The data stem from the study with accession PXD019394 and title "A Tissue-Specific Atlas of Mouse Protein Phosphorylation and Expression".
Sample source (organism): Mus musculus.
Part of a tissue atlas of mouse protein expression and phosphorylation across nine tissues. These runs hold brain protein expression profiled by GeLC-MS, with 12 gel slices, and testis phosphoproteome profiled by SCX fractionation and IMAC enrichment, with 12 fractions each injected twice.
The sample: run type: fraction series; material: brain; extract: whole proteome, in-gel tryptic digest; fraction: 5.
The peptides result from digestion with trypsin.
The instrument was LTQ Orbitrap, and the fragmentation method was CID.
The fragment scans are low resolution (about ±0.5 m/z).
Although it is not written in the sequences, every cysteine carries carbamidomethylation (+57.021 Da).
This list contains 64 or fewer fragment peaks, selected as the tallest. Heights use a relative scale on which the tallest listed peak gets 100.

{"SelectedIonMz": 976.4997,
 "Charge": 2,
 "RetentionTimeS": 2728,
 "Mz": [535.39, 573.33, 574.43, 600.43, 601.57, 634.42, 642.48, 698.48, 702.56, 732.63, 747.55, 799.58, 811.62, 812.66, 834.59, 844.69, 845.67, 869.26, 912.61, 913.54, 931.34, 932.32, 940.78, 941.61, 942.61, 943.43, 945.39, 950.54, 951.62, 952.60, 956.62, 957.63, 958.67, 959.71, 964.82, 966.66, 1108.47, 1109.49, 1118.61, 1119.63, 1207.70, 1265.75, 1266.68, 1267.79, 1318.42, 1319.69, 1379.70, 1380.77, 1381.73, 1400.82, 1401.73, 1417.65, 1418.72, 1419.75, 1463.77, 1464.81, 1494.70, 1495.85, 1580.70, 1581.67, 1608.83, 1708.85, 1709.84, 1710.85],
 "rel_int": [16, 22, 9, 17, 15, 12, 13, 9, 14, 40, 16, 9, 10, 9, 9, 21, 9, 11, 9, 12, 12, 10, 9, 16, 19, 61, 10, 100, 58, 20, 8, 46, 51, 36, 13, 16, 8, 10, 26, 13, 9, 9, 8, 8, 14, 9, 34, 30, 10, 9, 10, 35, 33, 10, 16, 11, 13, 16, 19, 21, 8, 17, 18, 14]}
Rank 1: SKELDNFCNPIVYKPK [0.99]
Elemental formula: C88H138N22O26S; Theoretical neutral mass: 1950.9873 Da; Explained intensity: 42%; Cleavages seen: 12 of 15; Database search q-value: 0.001; Protein match: Heat shock 70 kDa protein 4L (Hspa4l, P48722); Location: 775-790; Taxon: Mus musculus; Precursor neutral mass: 1950.985 Da
Assigned peaks:
535.39,y4
634.42,y5
747.55,y6
844.69,y7
958.67,y8
1118.61,y9
1265.75,y10
1379.70,y11
1494.70,y12
869.26,y14²⁺
573.33,b5
1108.47,b9
1417.65,b12
1580.70,b13
1708.85,b14
941.61,y8-NH3
574.43,b5 13C
845.67,y7 13C
959.71,y8 13C
1119.63,y9 13C
1266.68,y10 13C
1380.77,y11 13C
1418.72,b12 13C
1581.67,b13 13C
1709.84,b14 13C